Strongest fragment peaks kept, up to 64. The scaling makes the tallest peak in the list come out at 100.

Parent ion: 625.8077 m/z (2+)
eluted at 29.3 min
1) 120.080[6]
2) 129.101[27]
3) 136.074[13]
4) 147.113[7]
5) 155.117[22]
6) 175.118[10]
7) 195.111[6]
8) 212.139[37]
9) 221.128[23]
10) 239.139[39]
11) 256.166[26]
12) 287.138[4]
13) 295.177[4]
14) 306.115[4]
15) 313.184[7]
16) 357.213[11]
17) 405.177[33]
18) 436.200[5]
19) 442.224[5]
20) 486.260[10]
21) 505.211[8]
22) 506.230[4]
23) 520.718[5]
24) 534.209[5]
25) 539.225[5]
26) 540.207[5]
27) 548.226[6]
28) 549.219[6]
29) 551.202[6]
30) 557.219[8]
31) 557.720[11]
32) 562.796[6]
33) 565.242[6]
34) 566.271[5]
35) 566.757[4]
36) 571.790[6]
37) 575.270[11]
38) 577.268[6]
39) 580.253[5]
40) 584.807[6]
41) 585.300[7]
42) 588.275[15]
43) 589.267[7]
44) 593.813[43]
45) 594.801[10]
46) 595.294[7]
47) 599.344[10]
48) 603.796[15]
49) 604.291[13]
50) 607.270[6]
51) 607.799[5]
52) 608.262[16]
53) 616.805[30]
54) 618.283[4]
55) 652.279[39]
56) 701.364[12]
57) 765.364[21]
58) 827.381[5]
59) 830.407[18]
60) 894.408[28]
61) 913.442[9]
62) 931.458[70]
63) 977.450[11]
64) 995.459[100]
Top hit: (+26.02)-TKTEISEM(+15.99)NR
How sure: 50%
Observed mass: 1249.601 Da
Assigned peaks:
* 175.12 = y1
* 436.20 = y3
* 565.24 = y4
* 652.28 = y5
* 765.36 = y6
* 894.41 = y7
* 995.46 = y8
* 256.17 = b2
* 357.21 = b3
* 486.26 = b4
* 599.34 = b5
* 548.23 = y4-NH3
* 588.28 = y5-CH4SO
* 701.36 = y6-CH4SO
* 830.41 = y7-CH4SO
* 931.46 = y8-CH4SO
* 977.45 = y8-H2O
* 239.14 = b2-NH3
* 593.81 = precursor-CH4SO++
* 616.81 = precursor-H2O++

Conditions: The sample was sourced from Homo sapiens. Sample details: strain: Caco2; material: cell lysate immunoprecipitate. Proteins were digested with trypsin. The measurements used Q Exactive HF as the mass spectrometer and HCD for fragmentation.